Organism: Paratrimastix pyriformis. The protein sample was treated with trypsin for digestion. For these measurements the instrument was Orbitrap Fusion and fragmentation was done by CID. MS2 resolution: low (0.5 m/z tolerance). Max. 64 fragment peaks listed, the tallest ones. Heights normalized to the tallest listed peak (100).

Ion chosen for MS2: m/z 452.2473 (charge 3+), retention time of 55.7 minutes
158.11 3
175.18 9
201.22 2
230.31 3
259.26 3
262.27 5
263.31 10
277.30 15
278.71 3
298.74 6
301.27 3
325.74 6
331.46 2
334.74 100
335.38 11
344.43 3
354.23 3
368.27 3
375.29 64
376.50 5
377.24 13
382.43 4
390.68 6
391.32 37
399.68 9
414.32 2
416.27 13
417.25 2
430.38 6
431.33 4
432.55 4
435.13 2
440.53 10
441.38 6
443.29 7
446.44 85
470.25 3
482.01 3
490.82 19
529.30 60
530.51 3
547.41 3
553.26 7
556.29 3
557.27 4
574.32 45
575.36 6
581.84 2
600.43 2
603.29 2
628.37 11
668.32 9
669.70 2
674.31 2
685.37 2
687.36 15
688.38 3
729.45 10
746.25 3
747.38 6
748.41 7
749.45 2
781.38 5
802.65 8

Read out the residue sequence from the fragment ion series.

At charge 3+, a precursor m/z of 452.2473 gives a neutral mass of 1353.720 Da.

From the C-terminus, the y series, with water plus one proton (19.018) as its origin:
y1 175.18: +156.16 = R
y2 262.27: +87.09 = S
y3 375.29: +113.02 = L/I
y5 574.32: +199.03 = a gap that fits A + Q (order open)
y6 687.36: +113.04 = L/I
MH+ minus the last y ion: 667.37 = a gap, not read here

b series, reading in from the N-terminus, initial value a proton (1.007):
b1 301.27: +300.26 = A with the terminal +229.16
b2 416.27: +115.00 = D
b3 553.26: +136.99 = H
b4 668.32: +115.06 = D
b5 781.38: +113.06 = L/I

Result: (tmt)-ADHDL[gap 199.03]LSR, incomplete where a mass is shown. L is written for L/I.

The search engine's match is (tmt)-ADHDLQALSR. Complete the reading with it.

Gap 199.03 -> QA (199.096)
The peptide's calculated mass is 1353.720 Da.

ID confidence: 99%
Fragment ions: 158.11 -> y1-NH3; 175.18 -> y1; 262.27 -> y2; 277.30 -> b3++; 301.27 -> b1; 334.74 -> b4++; 344.43 -> y6++; 375.29 -> y3; 391.32 -> b5++; 416.27 -> b2; 417.25 -> b2 M+1; 470.25 -> y8++; 490.82 -> b7++; 547.41 -> b8++; 553.26 -> b3; 574.32 -> y5; 575.36 -> y5 M+1; 668.32 -> b4; 687.36 -> y6; 688.38 -> y6 M+1; 781.38 -> b5